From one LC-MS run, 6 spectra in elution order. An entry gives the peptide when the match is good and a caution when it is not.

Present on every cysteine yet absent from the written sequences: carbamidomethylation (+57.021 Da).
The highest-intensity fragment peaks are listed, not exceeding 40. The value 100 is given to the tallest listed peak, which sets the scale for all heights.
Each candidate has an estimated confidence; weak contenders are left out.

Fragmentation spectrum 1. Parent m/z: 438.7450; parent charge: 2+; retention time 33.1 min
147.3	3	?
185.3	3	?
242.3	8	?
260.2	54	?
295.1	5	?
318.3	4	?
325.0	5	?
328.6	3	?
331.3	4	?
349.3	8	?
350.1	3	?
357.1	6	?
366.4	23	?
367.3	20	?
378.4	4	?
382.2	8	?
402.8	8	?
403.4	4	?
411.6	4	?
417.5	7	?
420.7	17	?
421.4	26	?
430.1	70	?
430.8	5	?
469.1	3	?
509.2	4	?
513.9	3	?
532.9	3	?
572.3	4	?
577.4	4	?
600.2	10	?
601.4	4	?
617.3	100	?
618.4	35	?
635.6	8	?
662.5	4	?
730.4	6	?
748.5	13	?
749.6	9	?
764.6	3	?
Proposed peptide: none found

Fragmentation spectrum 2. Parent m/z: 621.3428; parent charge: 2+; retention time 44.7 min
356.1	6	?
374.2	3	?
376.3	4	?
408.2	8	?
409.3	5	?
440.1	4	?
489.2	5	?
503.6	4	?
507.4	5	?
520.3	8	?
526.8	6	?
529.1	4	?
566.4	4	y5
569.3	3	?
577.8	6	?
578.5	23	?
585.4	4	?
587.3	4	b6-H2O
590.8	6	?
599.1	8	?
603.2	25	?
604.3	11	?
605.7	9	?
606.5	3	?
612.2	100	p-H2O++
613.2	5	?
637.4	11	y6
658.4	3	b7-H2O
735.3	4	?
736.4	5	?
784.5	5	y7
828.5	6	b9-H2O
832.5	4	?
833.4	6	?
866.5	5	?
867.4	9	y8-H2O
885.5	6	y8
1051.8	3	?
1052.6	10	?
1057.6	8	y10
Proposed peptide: LATATFAGIENK[Label:13C(6)], 0.90

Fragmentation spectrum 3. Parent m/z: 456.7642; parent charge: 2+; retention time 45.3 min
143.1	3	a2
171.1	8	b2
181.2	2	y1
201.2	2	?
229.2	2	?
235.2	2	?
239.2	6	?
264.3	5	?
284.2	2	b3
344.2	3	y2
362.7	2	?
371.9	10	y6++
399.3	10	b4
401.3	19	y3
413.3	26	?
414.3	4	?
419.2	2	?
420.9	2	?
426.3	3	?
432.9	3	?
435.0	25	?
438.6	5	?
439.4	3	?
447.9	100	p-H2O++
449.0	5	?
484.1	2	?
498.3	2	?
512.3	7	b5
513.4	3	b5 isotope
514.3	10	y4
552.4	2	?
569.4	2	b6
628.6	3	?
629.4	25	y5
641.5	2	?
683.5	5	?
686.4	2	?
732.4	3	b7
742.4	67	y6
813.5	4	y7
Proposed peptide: VAIDLGYR[Label:13C(6)], 0.99

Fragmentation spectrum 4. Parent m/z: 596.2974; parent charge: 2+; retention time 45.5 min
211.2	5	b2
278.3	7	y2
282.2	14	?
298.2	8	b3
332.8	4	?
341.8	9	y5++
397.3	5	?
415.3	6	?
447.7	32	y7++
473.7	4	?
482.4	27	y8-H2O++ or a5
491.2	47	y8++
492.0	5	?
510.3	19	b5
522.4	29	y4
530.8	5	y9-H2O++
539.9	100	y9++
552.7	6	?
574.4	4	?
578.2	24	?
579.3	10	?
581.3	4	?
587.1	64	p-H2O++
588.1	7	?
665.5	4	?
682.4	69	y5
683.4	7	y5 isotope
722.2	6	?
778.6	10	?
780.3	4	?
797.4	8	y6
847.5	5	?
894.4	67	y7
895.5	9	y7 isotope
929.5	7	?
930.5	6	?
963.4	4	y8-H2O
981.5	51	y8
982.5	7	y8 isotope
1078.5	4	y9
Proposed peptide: LPSPDCPFPR[Label:13C(6)], 0.99

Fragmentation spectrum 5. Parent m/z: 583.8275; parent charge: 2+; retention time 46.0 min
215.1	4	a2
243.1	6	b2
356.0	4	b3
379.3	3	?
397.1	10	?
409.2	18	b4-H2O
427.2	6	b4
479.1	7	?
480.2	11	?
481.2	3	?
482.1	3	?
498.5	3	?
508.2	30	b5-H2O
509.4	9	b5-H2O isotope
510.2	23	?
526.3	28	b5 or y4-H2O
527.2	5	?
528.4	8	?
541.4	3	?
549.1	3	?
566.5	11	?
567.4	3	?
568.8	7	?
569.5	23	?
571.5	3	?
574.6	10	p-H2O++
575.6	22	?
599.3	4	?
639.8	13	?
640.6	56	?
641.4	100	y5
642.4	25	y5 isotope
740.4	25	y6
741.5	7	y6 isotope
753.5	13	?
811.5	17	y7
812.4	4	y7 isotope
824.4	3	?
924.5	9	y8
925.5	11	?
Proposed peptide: ELLAVPNNYK[Label:13C(6)], 0.75

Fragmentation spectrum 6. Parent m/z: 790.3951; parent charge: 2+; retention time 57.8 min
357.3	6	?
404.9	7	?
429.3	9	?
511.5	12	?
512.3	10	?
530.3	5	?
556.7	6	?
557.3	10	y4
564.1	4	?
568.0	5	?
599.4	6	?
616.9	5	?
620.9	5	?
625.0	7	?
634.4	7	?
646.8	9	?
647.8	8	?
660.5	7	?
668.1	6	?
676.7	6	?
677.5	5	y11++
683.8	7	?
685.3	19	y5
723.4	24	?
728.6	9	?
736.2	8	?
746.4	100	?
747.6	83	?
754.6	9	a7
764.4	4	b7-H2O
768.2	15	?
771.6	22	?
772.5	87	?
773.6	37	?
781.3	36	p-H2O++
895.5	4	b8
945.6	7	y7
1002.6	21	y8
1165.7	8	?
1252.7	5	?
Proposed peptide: LLTSYGFIQCSER[Label:13C(6)], 0.90

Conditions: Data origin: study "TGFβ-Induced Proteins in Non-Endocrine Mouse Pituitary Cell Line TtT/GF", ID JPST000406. organism=Mus musculus. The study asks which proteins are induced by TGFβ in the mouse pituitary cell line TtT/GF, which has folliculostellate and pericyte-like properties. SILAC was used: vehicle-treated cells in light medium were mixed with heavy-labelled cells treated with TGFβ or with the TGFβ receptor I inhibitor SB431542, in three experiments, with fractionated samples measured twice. The protease here was trypsin. The measurements were made on LTQ Orbitrap. Low-resolution MS/MS; allow 0.5 m/z on fragment masses.